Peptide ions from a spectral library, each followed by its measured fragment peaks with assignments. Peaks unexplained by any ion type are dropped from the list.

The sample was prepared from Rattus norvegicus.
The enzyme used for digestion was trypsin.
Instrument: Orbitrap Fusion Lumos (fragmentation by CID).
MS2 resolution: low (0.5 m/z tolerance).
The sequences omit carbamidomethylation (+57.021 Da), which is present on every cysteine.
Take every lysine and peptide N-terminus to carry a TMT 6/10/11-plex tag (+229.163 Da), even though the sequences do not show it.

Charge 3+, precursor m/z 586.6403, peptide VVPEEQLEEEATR
258.10:5 "y2-18"
276.16:23 "y2"
347.22:16 "y3"
392.32:22 "b5^2+"
415.32:5 "y7-18^2+"
424.29:14 "y7^2+"
428.30:37 "b2"
429.28:5 "b2 iso1"
447.29:5 "b6-18^2+"
456.36:48 "b6^2+"
476.26:20 "y4"
479.39:6 "y8-18^2+"
488.37:14 "y8^2+"
512.91:100 "b7^2+"
552.83:8 "y9^2+"
568.27:11 "b8-18^2+"
577.43:52 "b8^2+"
605.28:40 "y5"
606.25:6 "y5 iso1"
641.95:22 "b9^2+"
654.39:19 "b4"
706.45:26 "b10^2+ or y12-18^2+"
716.31:10 "y6-18"
734.34:68 "y6"
735.35:15 "y6 iso1"
742.00:55 "b11^2+"
783.47:20 "b5"
792.58:32 "b12^2+"
847.36:23 "y7"
848.32:5 "y7 iso1"
911.48:35 "b6"
912.39:9 "b6 iso1"
1024.57:10 "b7"
1153.62:5 "b8"
Certainty: 0.99

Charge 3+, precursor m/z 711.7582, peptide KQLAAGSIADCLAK
358.22:9 "y1-18 or b2^2+"
376.20:33 "y1"
414.90:15 "b3^2+"
447.29:69 "y2"
450.24:24 "b4^2+"
486.03:33 "b5^2+"
514.52:25 "b6^2+"
549.03:19 "b7-18^2+"
558.04:100 "b7^2+"
560.37:33 "y3"
614.50:93 "b8^2+"
650.09:91 "b9^2+"
705.98:42 "precursor-18^3+"
707.36:11 "b10^2+"
720.35:35 "y4"
721.29:11 "y4 iso1"
787.62:54 "b11^2+"
835.47:45 "y5"
836.41:19 "y5 iso1"
844.13:57 "b12^2+"
879.64:54 "b13^2+"
906.47:59 "y6"
907.43:23 "y6 iso1"
Certainty: 0.99

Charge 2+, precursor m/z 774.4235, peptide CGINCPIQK
362.18:9 "a1"
376.24:37 "y1"
390.17:22 "b1"
447.20:17 "b2"
504.26:33 "y2"
532.31:21 "a3"
560.25:37 "b3"
674.36:46 "b4"
714.44:100 "y4"
715.39:8 "y4 iso1"
765.85:92 "precursor-18^2+"
806.44:26 "a5"
834.36:64 "b5"
857.50:6 "y5-17"
874.47:35 "y5"
971.51:9 "y6-17"
988.55:63 "y6"
1016.51:13 "a7"
1044.54:39 "b7"
1101.63:7 "y7"
1158.69:50 "y8"
1172.61:40 "b8"
Certainty: 0.99

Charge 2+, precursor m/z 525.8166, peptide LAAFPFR
175.13:17 "y1"
315.20:14 "a1"
343.21:22 "b1"
402.18:35 "y3-17"
414.25:14 "b2"
419.25:11 "y3"
485.30:32 "b3"
516.83:33 "precursor-18^2+"
549.22:5 "y4-17"
566.26:8 "y4"
604.37:8 "a4"
632.32:100 "b4"
633.28:5 "b4 iso1"
637.28:17 "y5"
708.37:55 "y6"
709.47:6 "y6 iso1"
729.36:5 "b5"
848.48:12 "a6"
876.48:45 "b6"
Certainty: 0.99